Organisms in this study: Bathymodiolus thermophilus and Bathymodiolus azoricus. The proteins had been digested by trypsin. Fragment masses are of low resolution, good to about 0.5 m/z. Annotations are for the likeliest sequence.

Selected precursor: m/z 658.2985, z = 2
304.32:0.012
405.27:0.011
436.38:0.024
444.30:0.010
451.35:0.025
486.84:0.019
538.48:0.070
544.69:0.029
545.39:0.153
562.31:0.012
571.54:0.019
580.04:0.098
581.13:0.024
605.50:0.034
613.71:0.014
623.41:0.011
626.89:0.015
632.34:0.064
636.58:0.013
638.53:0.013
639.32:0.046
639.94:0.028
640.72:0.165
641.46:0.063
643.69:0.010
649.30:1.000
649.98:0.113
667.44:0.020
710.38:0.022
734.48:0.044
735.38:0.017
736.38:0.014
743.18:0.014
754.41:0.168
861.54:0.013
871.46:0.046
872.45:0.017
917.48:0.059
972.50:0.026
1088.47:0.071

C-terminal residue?
Arginine, R.

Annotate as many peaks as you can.
451.35 -> y3, 538.48 -> y4, 754.41 -> y6, 917.48 -> y7, 1088.47 -> y9, 632.34 -> b6-NH3

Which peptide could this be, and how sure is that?
QVGNYSESFER
Match confidence: 99%

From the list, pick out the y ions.
y3, y4, y6, y7 and y9.

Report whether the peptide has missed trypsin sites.
No.

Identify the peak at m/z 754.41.
m/z 754.41 represents y6, namely the last 6 residues (SESFER), charge 1+.